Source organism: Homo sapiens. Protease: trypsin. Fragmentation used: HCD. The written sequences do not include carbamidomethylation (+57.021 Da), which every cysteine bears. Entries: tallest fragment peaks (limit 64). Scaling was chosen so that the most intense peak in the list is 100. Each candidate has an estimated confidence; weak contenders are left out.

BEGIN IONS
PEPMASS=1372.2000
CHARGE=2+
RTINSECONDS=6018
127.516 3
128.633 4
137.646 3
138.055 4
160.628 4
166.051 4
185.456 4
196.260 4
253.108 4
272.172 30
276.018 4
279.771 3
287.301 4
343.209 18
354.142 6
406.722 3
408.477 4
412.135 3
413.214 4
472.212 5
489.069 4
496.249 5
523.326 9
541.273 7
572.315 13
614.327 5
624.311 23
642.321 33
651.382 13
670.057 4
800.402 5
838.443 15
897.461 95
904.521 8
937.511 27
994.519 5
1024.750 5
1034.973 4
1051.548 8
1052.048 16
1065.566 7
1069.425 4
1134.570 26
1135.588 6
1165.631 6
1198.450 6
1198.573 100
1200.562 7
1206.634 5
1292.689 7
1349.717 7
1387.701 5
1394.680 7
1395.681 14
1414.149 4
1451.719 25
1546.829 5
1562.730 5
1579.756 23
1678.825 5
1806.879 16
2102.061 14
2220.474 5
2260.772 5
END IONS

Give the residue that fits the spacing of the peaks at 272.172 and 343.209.
The residue matching the gap of 71.037 is alanine (A), residue mass 71.037.

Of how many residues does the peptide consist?
Residues: 29.

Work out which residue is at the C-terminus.
Arginine, written R.

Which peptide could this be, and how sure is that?
- AVQGGGATPVVGAVQGPVPGM[Oxidation]PPMTQAPR	0.99

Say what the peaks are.
* 272.172 = y2
* 343.209 = y3
* 413.214 = b5
* 523.326 = internal PVVGAV
* 541.273 = b7
* 572.315 = y5
* 614.327 = a8
* 624.311 = b8-H2O
* 642.321 = b8
* 800.402 = y7
* 838.443 = b10
* 897.461 = y8
* 937.511 = b11
* 994.519 = b12
* 1051.548 = y21++
* 1052.048 = y21++ isotope
* 1065.566 = b13
* 1134.570 = y11-CH4SO
* 1198.573 = y11
* 1292.689 = b15
* 1349.717 = b16
* 1394.680 = y13
* 1451.719 = y14
* 1562.730 = y15-NH3
* 1579.756 = y15
* 1678.825 = y16
* 1806.879 = y18
* 2102.061 = y21

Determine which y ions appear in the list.
y2, y3, y5, y7, y8, y11, y13, y14, y15, y16, y18 and y21.

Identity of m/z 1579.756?
Peak m/z 1579.756 -> y15: the last 15 residues (QGPVPGMPPMTQAPR), charge 1+.

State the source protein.
U1 small nuclear ribonucleoprotein A (SNRPA, P09012), residues 124 to 152.